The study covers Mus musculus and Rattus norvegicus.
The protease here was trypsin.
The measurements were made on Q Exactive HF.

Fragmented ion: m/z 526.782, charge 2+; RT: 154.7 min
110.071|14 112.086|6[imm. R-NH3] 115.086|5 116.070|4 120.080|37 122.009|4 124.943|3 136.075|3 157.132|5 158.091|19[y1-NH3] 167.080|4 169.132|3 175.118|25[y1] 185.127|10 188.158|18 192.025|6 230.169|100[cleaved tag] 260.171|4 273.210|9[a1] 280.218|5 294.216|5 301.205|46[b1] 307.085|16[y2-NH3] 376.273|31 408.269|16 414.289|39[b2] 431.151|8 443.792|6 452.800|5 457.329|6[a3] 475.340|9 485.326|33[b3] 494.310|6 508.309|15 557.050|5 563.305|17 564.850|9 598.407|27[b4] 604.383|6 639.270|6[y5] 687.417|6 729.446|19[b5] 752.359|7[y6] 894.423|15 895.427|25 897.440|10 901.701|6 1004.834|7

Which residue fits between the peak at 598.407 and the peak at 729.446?
The gap amounts to 131.039; the matching residue is methionine (M) at residue mass 131.040.

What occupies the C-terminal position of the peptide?
Arginine, symbol R.

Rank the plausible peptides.
[+229.1629]-ALAIMC[+45.9877]R [firm, 98%]

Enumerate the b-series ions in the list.
b1, b2, b3, b4 and b5.

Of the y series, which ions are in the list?
y1, y5 and y6.

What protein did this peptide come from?
Poly(U)-binding-splicing factor PUF60 (Puf60, Q3UEB3, Mus musculus), residues 129 to 135 (shared; other genes: 2).

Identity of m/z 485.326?
Identity of m/z 485.326: b3 - the first 3 residues (ALA), charge 1+.